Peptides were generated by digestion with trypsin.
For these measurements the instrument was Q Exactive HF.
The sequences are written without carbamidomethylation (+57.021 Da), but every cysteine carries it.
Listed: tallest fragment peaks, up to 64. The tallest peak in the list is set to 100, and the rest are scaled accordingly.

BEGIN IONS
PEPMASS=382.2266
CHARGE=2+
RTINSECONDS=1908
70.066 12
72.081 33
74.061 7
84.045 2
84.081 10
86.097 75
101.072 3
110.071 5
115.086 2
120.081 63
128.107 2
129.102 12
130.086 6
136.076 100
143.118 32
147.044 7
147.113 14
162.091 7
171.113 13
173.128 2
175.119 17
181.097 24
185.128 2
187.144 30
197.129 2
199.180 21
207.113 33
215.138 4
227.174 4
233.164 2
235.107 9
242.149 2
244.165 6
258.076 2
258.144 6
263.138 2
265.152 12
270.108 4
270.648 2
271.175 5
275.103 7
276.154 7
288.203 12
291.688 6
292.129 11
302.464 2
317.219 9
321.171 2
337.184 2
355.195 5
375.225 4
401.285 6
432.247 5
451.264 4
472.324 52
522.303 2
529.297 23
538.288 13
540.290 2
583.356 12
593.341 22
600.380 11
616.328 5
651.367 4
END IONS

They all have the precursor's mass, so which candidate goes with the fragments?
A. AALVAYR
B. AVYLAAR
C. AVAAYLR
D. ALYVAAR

C, that is, AVAAYLR. In terms of matched b and y ions, the counts are 1 for A, 3 for B, 7 for C and 2 for D.

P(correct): 99%
Peak labels: imm. Y = 136.076, imm. L/I = 86.097, imm. V = 72.081, a2 = 143.118, y5 = 593.341, y1 = 175.119, b2 = 171.113, y2 = 288.203, y2-NH3 = 271.175, y3 = 451.264, y4 = 522.303, b3 = 242.149